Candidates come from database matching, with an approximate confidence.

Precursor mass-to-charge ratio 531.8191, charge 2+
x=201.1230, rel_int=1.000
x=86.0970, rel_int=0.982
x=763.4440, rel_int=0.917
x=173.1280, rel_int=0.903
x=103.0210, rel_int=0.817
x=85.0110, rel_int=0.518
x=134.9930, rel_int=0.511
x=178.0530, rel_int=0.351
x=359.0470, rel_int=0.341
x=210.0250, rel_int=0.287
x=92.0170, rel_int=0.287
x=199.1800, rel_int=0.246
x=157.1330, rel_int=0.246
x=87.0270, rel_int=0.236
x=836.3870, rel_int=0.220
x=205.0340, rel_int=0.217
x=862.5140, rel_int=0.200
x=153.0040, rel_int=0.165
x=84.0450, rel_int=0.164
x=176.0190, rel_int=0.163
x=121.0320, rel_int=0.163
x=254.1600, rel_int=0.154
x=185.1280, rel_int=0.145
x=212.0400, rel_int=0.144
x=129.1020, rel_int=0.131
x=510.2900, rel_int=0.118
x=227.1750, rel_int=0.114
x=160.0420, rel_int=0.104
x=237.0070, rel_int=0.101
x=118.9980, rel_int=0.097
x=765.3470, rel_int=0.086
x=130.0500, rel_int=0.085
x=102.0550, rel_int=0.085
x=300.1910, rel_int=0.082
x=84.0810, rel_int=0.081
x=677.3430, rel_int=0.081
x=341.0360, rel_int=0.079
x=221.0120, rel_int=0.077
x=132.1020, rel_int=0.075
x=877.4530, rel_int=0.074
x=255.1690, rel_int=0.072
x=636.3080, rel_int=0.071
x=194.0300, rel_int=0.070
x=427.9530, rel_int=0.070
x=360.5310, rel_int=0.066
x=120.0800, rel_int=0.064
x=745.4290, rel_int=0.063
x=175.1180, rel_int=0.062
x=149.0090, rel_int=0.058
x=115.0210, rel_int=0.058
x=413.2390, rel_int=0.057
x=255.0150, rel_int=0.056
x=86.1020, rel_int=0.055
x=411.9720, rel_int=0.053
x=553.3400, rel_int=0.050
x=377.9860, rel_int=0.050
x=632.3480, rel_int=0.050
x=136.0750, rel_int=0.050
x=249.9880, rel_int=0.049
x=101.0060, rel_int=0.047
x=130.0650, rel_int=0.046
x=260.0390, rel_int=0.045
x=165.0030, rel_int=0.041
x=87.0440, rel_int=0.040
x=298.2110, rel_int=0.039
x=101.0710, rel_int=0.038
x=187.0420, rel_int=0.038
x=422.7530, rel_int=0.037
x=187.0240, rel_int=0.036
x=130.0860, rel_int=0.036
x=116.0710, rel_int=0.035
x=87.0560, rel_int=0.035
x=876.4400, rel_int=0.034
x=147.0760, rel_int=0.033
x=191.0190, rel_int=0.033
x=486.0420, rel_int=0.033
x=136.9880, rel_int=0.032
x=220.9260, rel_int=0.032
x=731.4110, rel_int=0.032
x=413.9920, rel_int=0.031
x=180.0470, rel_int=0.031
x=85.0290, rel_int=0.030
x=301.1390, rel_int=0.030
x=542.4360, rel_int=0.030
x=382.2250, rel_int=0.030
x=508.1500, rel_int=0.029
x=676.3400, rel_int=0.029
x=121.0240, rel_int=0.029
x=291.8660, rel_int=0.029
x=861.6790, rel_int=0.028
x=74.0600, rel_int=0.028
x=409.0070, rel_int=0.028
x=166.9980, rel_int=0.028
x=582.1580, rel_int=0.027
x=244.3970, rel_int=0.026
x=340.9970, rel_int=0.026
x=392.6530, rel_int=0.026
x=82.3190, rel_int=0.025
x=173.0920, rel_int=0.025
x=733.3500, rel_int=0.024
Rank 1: SIVPRPPPSL
Probability: 0.95
Error: +0.3 ppm
Matched intensity: 34%
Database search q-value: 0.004
Measured neutral mass: 1061.624 Da
Assignments:
86.0970 → Imm-L/I
132.1020 → y(1)
173.1280 → a(2)
201.1230 → b(2)
300.1910 → b(3)
382.2250 → y(7)^2+
413.2390 → y(4)
422.7530 → b(8)^2+
510.2900 → y(5)
553.3400 → b(5)
632.3480 → int(PRPPPS)
745.4290 → y(7)-H2O
763.4440 → y(7)
862.5140 → y(8)

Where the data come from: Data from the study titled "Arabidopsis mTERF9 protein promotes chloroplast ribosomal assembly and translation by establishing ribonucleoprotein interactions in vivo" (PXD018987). The sample was sourced from Arabidopsis thaliana. Enzyme: trypsin. Data were collected on Q Exactive.